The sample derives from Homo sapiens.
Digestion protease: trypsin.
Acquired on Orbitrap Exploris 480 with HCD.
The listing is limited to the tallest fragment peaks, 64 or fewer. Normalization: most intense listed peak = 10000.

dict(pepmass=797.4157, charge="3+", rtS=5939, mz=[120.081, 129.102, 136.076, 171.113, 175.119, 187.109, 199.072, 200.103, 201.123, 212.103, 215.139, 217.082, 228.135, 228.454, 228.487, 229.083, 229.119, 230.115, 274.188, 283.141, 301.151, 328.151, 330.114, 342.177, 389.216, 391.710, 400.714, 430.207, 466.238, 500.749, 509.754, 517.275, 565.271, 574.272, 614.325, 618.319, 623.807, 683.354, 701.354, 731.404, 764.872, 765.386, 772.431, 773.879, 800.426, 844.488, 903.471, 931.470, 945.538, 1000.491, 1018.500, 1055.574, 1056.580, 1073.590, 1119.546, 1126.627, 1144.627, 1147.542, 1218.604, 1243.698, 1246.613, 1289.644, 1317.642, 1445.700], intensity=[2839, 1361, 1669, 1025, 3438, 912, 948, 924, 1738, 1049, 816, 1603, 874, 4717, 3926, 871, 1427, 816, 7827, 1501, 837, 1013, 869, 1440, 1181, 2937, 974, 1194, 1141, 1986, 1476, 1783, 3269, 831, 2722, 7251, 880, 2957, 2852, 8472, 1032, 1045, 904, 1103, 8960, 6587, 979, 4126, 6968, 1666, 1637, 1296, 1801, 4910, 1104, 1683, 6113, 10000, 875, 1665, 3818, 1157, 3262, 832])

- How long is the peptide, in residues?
  22 residues long.

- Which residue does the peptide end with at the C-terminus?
  Arginine, written R.

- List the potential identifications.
  RTGDAISVMSEVAQTLLTQDVR
Estimated confidence: confident
Competing matches: -

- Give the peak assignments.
  171.113: internal-VA
175.119: y1
187.109: internal-SV
199.072: internal-SE-H2O
200.103: internal-AQ
201.123: internal-IS
212.103: internal-QT-H2O
215.139: internal-TL
217.082: internal-SE
229.119: internal-EV
230.115: internal-QT
274.188: y2
301.151: y5-NH3^2+
342.177: b7-H2O^2+
389.216: y3
391.710: b8-H2O^2+
400.714: b8^2+
430.207: b4
466.238: b9^2+
500.749: b10-H2O^2+
509.754: b10^2+
517.275: y4
565.271: b11-H2O^2+
574.272: b11^2+
614.325: b6
618.319: y5
623.807: b12^2+
683.354: b7-H2O
701.354: b7
731.404: y6
764.872: b15-H2O^2+
772.431: a8
773.879: b15^2+
800.426: b8
844.488: y7
903.471: a9
931.470: b9
945.538: y8
1000.491: b10-H2O
1018.500: b10
1055.574: y9-H2O
1056.580: y9-NH3
1073.590: y9
1119.546: a11
1126.627: y10-H2O
1144.627: y10
1147.542: b11
1243.698: y11
1246.613: b12
1289.644: a13
1317.642: b13
1445.700: b14

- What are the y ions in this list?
  y1, y2, y3, y4, y5, y6, y7, y8, y9, y10 and y11.